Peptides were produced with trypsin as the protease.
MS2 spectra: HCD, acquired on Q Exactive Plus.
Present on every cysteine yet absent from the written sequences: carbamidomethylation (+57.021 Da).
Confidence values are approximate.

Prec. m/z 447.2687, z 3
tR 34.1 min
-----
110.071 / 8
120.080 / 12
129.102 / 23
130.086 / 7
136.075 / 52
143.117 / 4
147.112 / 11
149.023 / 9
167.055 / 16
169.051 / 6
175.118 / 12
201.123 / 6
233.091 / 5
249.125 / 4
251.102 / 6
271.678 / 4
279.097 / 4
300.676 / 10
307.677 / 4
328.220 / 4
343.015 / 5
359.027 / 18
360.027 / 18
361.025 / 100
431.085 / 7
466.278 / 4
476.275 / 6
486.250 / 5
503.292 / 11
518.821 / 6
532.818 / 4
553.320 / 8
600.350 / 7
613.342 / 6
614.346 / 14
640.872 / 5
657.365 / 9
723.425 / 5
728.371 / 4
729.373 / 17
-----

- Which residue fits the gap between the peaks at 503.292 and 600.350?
  The peaks are 97.058 apart, matching proline (P) with residue mass 97.053.

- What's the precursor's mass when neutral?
  1338.784 Da, where the mass equals 3 times (m/z − 1.00728).

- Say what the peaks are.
  y1 (175.118), y5 (503.292), y6 (600.350), y6++ (300.676), y7 (657.365), b10++ (476.275), b11++ (532.818), b5-NH3 (553.320), b7-NH3 (723.425)

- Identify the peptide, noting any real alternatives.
  1. RRVSALGPGGLTR: near certain

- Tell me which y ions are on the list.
  y1, y5, y6 and y7.

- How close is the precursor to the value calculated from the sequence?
  m/z (calc) = 447.2687; error = -0.1 ppm.

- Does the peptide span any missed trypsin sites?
  Missed cleavage count: 2; located after R1 and R2.